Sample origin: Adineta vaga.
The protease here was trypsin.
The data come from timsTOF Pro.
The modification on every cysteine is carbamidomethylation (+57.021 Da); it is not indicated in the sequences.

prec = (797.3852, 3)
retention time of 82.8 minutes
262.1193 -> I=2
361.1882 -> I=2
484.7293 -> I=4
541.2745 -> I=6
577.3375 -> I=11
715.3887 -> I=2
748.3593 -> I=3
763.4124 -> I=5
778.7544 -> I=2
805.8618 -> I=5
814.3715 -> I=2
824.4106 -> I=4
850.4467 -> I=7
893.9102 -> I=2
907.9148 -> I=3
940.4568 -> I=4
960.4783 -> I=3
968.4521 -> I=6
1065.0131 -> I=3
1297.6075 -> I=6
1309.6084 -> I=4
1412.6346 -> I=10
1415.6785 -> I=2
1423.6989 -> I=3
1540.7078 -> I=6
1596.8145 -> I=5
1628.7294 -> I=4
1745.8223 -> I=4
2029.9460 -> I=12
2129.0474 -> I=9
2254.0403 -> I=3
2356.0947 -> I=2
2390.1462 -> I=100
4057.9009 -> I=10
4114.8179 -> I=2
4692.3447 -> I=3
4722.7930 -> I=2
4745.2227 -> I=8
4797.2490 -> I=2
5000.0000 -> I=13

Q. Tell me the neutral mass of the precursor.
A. (m/z − 1.00728) × 3 = 2389.134 Da.

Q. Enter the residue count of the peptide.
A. It contains 19 residues.

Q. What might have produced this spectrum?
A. FNVFHWHITDDQSWPFVSK
Certainty: confident

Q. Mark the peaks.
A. b2 at 262.1193, b3 at 361.1882, b7(2+) at 484.7293, b8(2+) at 541.2745, y5 at 577.3375, y18(3+) at 748.3593, y6 at 763.4124, b13-17(2+) at 805.8618, b13(2+) at 814.3715, y7 at 850.4467, a7 at 940.4568, y8-18 at 960.4783, b7 at 968.4521, y17(2+) at 1065.0131, b10 at 1297.6075, y11 at 1309.6084, b11 at 1412.6346, b12 at 1540.7078, y14 at 1745.8223, y16 at 2029.9460, y17 at 2129.0474, p at 2390.1462